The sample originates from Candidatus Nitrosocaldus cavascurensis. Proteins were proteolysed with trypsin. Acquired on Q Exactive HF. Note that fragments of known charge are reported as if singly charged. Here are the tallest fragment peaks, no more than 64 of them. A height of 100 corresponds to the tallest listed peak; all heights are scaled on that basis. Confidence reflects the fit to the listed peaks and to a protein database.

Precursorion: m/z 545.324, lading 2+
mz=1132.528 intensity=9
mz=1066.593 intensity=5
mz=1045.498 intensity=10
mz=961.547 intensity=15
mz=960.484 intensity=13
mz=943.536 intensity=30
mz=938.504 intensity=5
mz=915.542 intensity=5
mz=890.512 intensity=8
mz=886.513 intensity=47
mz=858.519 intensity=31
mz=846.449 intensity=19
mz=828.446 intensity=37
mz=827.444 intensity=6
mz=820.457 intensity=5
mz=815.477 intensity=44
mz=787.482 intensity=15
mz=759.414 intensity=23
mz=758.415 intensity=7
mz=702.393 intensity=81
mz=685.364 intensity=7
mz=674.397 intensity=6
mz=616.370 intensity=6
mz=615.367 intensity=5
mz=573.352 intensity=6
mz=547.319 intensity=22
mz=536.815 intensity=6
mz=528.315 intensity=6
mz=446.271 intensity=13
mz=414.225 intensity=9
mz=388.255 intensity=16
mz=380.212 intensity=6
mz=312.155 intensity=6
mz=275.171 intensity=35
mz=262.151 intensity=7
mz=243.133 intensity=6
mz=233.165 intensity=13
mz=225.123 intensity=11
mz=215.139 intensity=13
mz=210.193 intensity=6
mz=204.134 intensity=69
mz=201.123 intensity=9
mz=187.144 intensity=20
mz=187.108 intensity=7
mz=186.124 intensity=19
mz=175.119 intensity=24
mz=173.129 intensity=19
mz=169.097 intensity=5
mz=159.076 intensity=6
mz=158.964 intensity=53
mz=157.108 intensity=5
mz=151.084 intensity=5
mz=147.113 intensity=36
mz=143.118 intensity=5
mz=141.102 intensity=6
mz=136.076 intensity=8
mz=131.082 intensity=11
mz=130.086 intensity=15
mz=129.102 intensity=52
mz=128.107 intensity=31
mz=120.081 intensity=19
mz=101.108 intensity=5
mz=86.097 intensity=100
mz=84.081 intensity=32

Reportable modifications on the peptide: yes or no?
None to report.

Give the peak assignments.
84.081: immonium K-NH3
86.097: immonium L/I
101.108: immonium K
120.081: immonium F
129.102: y1-H2O
130.086: y1-NH3
147.113: y1
186.124: y2-H2O
187.108: y2-NH3
204.134: y2
215.139: internal EL-CO
225.123: internal EL-H2O
243.133: internal EL
275.171: y3
388.255: y4
536.815: prec-NH3²⁺
573.352: b5
674.397: a6
685.364: b6-NH3
702.393: b6
787.482: a7
815.477: b7
820.457: y8
858.519: a8
886.513: b8
915.542: a9
943.536: b9

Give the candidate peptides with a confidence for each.
- RIVFGELAGK, 99%

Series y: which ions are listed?
y1, y2, y3, y4 and y8.

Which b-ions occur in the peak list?
b5, b6, b7, b8 and b9.

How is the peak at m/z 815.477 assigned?
m/z 815.477 is b7: the first 7 residues (RIVFGEL), charge 1+.

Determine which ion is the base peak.
The identity of the m/z 86.097 peak is immonium L/I: the immonium ion of leucine or isoleucine.